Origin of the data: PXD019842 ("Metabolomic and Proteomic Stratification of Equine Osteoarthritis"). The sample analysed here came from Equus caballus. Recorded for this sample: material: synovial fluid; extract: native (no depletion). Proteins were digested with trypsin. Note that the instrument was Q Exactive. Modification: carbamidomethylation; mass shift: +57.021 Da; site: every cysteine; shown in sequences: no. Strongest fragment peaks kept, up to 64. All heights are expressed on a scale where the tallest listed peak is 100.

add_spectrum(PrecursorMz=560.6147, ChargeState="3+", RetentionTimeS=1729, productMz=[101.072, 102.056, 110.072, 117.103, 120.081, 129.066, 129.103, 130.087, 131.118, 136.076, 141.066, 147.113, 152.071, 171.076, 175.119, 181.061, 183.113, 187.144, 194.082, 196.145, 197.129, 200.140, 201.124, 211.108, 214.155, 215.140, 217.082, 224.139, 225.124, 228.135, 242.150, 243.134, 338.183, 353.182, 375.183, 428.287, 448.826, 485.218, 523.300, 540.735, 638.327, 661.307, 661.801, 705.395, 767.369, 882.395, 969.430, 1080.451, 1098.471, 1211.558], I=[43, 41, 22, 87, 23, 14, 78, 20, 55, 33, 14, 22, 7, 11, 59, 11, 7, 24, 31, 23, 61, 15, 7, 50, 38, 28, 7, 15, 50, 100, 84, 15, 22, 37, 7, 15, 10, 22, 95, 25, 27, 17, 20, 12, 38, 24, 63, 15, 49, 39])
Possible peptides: {"VQLQLESDEDGKYR": 0.99}
Modifications: none | Molecular formula: C71H114N20O27 | Calculated monoisotopic mass: 1678.8162 Da | Backbone bonds with an ion: 10 of 13 | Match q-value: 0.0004 | Precursor neutral mass: 1678.822 Da
Peaks accounted for:
175.119	y1
338.183	y2
523.300	y4
638.327	y5
767.369	y6
882.395	y7
969.430	y8
485.218	y8^2+
1098.471	y9
1211.558	y10
228.135	b2
375.183	y6-H2O^2+
540.735	y9-H2O^2+
661.307	y11-H2O^2+
661.801	y11-NH3^2+
211.108	b2-NH3
200.140	a2
214.155	internal QL-CO
215.140	internal LE-CO
217.082	internal ES
225.124	internal LE-H2O
242.150	internal QL
243.134	internal LE
101.072	immonium Q
102.056	immonium E
136.076	immonium Y